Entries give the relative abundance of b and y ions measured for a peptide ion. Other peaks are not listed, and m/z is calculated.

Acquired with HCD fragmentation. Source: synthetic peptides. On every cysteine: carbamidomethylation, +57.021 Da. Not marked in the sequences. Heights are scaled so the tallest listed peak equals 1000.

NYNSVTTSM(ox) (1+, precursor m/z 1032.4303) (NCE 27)
166.053[170] = y1
253.085[520] = y2
278.114[710] = b2
354.133[170] = y3
392.156[240] = b3
455.181[1000] = y4
479.188[490] = b4
554.249[190] = y5
578.257[240] = b5
641.281[140] = y6
679.305[260] = b6
780.352[150] = b7

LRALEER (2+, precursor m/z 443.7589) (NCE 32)
175.119[1000] = y1
270.192[140] = b2
304.162[430] = y2
341.230[60] = b3
387.217[120] = y6^2
433.204[110] = y3
454.314[180] = b4
546.288[190] = y4
583.356[580] = b5
617.325[900] = y5
712.399[580] = b6

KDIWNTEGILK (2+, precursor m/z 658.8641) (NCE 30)
147.113[600] = y1
244.129[467] = b2
260.197[667] = y2
357.213[400] = b3
430.302[333] = y4
543.293[200] = b4
559.345[67] = y5
657.336[67] = b5
660.393[333] = y6
774.436[733] = y7
887.426[67] = b7
944.447[267] = b8
960.515[1000] = y8
1057.531[667] = b9
1073.599[533] = y9
1170.615[333] = b10
1188.626[800] = y10

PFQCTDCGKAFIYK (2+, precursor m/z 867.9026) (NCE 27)
147.113[210] = y1
245.128[360] = b2
310.176[1000] = y2
373.187[630] = b3
423.260[250] = y3
533.218[120] = b4
570.329[250] = y4
634.265[90] = b5
641.366[280] = y5
656.776[240] = b11^2
681.813[140] = y11^2
713.318[100] = b12^2
745.842[840] = y12^2
749.292[440] = b6
794.850[100] = b13^2
819.376[620] = y13^2
826.482[130] = y7
909.323[70] = b7
986.513[350] = y8
1094.439[200] = b9
1101.540[270] = y9
1165.476[150] = b10
1202.587[390] = y10
1312.545[210] = b11
1362.618[660] = y11
1425.629[520] = b12
1490.677[140] = y12
1588.692[100] = b13

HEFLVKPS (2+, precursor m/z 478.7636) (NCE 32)
203.103[1000] = y2
267.109[390] = b2
331.198[120] = y3
414.177[190] = b3
426.242[110] = b7^2
430.266[20] = y4
527.261[350] = b4
626.330[310] = b5
690.419[70] = y6
754.425[80] = b6
819.461[40] = y7

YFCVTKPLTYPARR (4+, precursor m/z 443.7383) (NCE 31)
175.119[170] = y1
250.159[70] = y4^2
311.139[50] = b2
325.191[100] = y8^3
331.690[20] = y5^2
382.214[100] = y6^2
402.257[20] = y3
434.594[50] = y11^3
438.756[140] = y7^2
471.170[40] = b3
487.283[1000] = y8^2
487.938[410] = y12^3
499.310[100] = y4
536.961[230] = y13^3
551.330[160] = y9^2
601.854[680] = y10^2
651.388[380] = y11^2
662.373[30] = y5
731.403[130] = y12^2
763.421[20] = y6
876.505[10] = y7
973.558[30] = y8